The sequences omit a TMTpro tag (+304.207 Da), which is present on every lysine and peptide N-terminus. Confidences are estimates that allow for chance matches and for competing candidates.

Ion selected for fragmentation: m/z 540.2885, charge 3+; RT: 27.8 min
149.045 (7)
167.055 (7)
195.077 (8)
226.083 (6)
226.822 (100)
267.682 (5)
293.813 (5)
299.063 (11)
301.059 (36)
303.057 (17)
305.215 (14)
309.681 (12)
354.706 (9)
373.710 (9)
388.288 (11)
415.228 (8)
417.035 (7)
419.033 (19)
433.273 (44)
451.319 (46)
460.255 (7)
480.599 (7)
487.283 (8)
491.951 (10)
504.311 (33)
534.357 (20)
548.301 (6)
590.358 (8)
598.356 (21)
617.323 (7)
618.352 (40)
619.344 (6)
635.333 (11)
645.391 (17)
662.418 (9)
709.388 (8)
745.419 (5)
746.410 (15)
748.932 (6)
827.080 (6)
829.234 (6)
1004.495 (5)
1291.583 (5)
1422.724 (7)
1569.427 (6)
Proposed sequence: QANQM(ox)QM(ox)K
Confidence in the match: confident
Alternative assignments: none
PTMs: oxidation on M5 and oxidation on M7; Precursor mass error: -1.7 ppm; Bonds covered: 6 of 7; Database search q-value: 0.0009; Protein: Nucleoid-associated protein Bd3732 (Bd3732, Q6MH31); Position in protein: 14-21; Protein's organism: Bdellovibrio bacteriovorus; Neutral mass: 1617.844 Da
Peak annotations: [(451.319, "y1"), (598.356, "y2"), (433.273, "b1"), (504.311, "b2"), (618.352, "b3"), (746.410, "b4"), (534.357, "y2-CH4SO"), (662.418, "y3-CH4SO"), (709.388, "y3-NH3"), (487.283, "b2-NH3"), (590.358, "a3"), (305.215, "cleaved tag")]

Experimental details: The biological material was derived from Bdellovibrio bacteriovorus HD100. Protease: trypsin. MS used: Orbitrap Fusion Lumos.